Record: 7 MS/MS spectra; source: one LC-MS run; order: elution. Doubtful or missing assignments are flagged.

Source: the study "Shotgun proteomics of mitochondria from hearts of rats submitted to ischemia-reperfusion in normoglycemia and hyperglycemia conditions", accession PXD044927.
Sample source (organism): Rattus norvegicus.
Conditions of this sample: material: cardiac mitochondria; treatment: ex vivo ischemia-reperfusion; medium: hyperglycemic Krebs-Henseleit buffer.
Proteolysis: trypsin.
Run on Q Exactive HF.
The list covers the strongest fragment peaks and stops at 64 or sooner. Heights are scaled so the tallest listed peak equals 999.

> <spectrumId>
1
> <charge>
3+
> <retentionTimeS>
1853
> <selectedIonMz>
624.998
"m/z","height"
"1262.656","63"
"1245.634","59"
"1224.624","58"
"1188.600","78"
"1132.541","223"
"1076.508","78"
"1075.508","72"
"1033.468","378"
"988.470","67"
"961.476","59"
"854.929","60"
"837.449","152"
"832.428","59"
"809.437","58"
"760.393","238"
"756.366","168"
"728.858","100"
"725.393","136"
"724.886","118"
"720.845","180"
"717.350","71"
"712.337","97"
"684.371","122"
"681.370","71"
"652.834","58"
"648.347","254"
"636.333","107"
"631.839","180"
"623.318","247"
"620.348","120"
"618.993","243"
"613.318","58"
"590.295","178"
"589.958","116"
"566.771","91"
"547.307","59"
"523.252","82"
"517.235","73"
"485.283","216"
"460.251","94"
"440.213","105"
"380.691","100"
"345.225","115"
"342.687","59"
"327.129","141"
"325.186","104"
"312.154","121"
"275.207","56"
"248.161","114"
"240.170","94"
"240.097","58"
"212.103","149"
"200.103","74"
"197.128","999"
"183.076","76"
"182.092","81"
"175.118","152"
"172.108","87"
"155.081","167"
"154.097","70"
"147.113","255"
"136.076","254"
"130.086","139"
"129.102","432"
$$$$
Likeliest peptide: RLSQYPSENLHDAITK with an M+1 precursor
Certainty: very strong
Matched peaks: y1-H2O 129.102, y1-NH3 130.086, Y immonium 136.076, y1 147.113, y2 248.161, y6++ 342.687, b4 485.283, y5 547.307, a5 620.348, b5 648.347, y6 684.371, b12-NH3++ 712.337, b12++ 720.845, b13++ 756.366, b7 832.428, b8 961.476, b9 1075.508, b9 13C 1076.508, b10 1188.600, y11 1224.624

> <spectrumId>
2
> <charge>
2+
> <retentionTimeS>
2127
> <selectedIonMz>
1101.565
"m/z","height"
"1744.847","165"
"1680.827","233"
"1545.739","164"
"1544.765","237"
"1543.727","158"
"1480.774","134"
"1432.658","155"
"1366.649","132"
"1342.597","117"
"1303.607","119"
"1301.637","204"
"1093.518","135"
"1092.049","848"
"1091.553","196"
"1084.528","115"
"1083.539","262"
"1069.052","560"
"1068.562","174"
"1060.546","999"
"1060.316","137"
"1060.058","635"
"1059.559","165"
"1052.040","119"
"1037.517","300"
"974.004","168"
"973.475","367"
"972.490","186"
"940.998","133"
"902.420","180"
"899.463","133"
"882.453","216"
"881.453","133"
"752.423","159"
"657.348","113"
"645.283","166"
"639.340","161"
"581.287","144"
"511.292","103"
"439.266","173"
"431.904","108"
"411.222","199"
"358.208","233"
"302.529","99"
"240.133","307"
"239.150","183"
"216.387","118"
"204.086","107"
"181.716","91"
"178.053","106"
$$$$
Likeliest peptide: QKTVAELEAEKAGTVSM(+15.99)YTK with an M+2 precursor
Certainty: strong
Matched peaks: b2-H2O 239.150, b2-NH3 240.133, b3 358.208, y3 411.222, b4-H2O 439.266, b5-NH3 511.292, y5-CH4SO 581.287, b6-H2O 639.340, y5 645.283, b6 657.348, b7-H2O 752.423, b8-NH3 882.453, y8 902.420, y18++ 972.490, y9 973.475, precursor-CH4SO++ 1068.562, y10-H2O 1083.539, y10-NH3 1084.528, precursor-H2O++ 1091.553, precursor-NH3++ 1092.049, y12 1301.637

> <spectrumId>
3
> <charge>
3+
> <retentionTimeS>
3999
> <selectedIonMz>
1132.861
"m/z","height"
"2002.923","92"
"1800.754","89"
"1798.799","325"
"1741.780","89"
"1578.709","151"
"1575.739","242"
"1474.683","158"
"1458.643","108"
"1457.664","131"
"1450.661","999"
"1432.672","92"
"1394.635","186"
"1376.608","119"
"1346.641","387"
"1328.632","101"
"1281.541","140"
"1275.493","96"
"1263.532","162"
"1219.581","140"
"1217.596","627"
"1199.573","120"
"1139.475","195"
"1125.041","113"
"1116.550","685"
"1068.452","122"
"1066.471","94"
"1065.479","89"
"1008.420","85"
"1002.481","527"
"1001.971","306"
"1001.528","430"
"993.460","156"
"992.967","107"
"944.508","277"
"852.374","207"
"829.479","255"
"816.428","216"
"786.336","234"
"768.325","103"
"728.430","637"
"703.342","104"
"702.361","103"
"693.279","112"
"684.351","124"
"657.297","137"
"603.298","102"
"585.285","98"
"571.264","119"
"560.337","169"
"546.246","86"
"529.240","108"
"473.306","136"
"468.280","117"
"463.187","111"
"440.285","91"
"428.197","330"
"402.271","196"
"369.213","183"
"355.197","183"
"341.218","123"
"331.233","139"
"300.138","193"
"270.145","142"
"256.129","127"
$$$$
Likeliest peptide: ISSVSEVM(+15.99)TDSELPMAQTQETN(+0.98)GDTPASAALAK
Certainty: very strong
Matched peaks: internal PAS 256.129, b3-H2O 270.145, internal PMA 300.138, y3 331.233, b4-H2O 369.213, y4 402.271, internal PMAQ 428.197, internal SEVM(+15.99) 463.187, y5 473.306, internal PMAQT 529.240, y6 560.337, b6-H2O 585.285, b6 603.298, internal PMAQTQ 657.297, b7-H2O 684.351, b7 702.361, y8 728.430, y9 829.479, y10 944.508, y20-H2O++ 992.967, y20-NH3++ 993.460, y11 1001.528, y20++ 1001.971, y20++ 13C 1002.481, b10 1065.479, y12 1116.550, y13-H2O 1199.573, y13 1217.596, b12-H2O 1263.532, b12 1281.541, y14-H2O 1328.632, y14 1346.641, b13-H2O 1376.608, b13 1394.635, y15-NH3 1457.664, y15 1474.683, y16 1575.739, y20 2002.923

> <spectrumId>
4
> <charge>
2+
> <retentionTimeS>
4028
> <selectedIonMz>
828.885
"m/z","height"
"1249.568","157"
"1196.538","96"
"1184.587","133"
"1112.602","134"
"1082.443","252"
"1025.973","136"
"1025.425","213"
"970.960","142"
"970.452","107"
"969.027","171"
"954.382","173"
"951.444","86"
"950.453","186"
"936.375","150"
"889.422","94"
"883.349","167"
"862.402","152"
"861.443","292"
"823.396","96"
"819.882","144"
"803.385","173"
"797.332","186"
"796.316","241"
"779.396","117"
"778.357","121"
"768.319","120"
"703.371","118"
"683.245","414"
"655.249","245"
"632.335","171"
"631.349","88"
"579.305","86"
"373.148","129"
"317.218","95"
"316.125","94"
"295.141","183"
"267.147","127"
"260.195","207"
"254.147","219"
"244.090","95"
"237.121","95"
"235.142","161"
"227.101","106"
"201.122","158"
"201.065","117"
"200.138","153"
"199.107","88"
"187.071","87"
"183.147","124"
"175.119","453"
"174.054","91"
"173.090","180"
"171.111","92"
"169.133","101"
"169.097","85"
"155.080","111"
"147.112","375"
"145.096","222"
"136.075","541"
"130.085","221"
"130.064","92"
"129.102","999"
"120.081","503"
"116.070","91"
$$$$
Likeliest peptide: C(+125.05)TTDHISAAGPW(+31.99)LK
Certainty: strong
Matched peaks: y1-H2O 129.102, y1-NH3 130.085, y1 147.112, a1 201.065, y2 260.195, internal GPW(+31.99) 373.148, y5 632.335, a5 655.249, b5 683.245, y6 703.371, b6 796.316, precursor-H2O++ 819.882, y8 861.443, b7 883.349, b8-H2O 936.375, b8 954.382, b9 1025.425, b10 1082.443

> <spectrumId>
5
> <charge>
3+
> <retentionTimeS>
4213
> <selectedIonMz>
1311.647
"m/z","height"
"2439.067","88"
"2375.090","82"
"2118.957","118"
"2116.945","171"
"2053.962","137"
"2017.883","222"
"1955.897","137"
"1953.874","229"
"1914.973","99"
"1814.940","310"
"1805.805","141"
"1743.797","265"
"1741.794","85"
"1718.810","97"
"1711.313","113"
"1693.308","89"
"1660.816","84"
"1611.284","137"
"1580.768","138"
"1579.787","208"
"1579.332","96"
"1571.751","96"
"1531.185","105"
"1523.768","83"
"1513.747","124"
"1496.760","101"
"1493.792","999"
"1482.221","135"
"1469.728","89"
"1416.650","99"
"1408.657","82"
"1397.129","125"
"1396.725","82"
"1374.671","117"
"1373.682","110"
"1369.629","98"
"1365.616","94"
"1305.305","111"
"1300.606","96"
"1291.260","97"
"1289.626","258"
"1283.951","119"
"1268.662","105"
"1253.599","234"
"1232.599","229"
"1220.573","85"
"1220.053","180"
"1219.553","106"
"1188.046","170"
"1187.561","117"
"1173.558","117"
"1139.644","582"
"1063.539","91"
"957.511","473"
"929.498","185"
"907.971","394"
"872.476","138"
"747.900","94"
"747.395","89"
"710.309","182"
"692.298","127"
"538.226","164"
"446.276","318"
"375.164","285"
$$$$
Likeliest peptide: ATPYNYPVPVRDNGNM(+15.99)PDVPSHPQEPLGPSLEWLK with an M+2 precursor
Certainty: weak
Competing matches: ATPYNYPVPVRDNGNM(+15.99)PDVPSHPQEPLGPSLEWIK with an M+2 precursor, weak
Leucine and isoleucine cannot be told apart here.
Matched peaks under the best match: internal PYN 375.164, y3 446.276, internal PYNY 538.226, b6-H2O 692.298, b6 710.309, y13++ 747.395, y13++ 13C 747.900, y7 872.476, y16++ 907.971, y8 929.498, y17++ 957.511, y19++ 1063.539, y10 1139.644, b22++ 1219.553, b22++ 13C 1220.053, y33+++ 1253.599, y11 1268.662, precursor-CH4SO+++ 1289.626, precursor-NH3+++ 1305.305, b12 1373.682, y12 1396.725, b13-H2O 1469.728, y13 1493.792, y29++ 1611.284, b16 1805.805, y16 1814.940, b18 2017.883, b19 2116.945

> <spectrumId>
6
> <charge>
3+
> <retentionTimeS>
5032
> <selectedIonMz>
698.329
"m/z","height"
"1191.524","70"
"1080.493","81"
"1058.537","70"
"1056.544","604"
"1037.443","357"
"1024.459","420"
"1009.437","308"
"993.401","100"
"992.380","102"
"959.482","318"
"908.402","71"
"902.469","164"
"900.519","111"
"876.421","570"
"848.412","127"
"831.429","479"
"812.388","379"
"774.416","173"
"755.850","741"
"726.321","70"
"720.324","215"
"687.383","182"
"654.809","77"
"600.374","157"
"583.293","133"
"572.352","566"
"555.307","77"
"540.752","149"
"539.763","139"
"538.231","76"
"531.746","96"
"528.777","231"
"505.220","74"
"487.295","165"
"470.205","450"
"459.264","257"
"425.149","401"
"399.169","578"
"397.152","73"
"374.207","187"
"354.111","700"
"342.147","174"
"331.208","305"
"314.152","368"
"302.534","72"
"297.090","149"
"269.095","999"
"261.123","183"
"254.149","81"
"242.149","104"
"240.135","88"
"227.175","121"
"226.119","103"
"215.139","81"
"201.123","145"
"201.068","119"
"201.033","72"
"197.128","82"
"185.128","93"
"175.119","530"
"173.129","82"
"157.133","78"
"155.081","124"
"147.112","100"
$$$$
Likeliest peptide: C(+125.05)IGAIAMTEPGAGSDLQGVR with a sodium ion in place of a proton (+21.982 Da) (unlocalised)
Certainty: strong
Matched peaks: internal PG 155.081, internal AI-CO 157.133, y1 175.119, internal AI 185.128, a1 201.068, internal PGA 226.119, internal LQ 242.149, a2 314.152, y3 331.208, b2 342.147, b3 399.169, y4 459.264, b4 470.205, y11++ 528.777, y5 572.352, b5 583.293, y13++ 654.809, y6 687.383, y14++ 720.324, y15++ 755.850, y7 774.416, y16++ 812.388, y8 831.429, y18++ 876.421, y9 902.469, y10 959.482, b9 1037.443, y11 1056.544, b11 1191.524

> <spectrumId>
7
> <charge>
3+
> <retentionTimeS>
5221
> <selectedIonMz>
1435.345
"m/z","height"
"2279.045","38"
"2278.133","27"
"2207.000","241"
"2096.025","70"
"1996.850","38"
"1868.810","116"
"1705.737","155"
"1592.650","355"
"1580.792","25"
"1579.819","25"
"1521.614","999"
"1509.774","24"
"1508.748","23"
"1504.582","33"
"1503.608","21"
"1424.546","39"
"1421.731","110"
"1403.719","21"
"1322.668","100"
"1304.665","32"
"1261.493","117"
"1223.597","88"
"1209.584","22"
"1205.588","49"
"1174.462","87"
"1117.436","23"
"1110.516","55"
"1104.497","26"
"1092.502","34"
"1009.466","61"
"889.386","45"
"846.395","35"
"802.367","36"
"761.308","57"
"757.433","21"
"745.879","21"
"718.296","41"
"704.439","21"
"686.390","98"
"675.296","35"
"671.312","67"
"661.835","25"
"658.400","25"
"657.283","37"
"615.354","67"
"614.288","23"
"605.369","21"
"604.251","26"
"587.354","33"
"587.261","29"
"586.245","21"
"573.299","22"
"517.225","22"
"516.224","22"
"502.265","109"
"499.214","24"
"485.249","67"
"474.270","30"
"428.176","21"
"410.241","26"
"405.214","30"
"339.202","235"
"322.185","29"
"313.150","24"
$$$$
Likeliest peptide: LTDADAMKYTIVVSATASDAAPLQYLAPYSGC(+125.05)SMGEYFR with an M+2 precursor
Certainty: very strong
Matched peaks: y2 322.185, internal PLQ 339.202, internal LQY 405.214, internal APLQ 410.241, y3 485.249, internal PLQY 502.265, b5 516.224, b5 13C 517.225, b6 587.261, y4 614.288, b12++ 661.835, y5 671.312, internal PLQYLA 686.390, b7 718.296, b14-H2O++ 745.879, y12++ 761.308, y6 802.367, b8 846.395, y7 889.386, b9 1009.466, b10-H2O 1092.502, b10 1110.516, y8 1117.436, y9 1174.462, b11-H2O 1205.588, b11 1223.597, y10 1261.493, b12-H2O 1304.665, b12 1322.668, b13-H2O 1403.719, b13 1421.731, y11 1424.546, y12-H2O 1503.608, y12-NH3 1504.582, b14 1508.748, y12 1521.614, b15 1579.819, y13 1592.650, y14 1705.737, y15 1868.810, y16 1996.850, b21 2096.025, y18 2207.000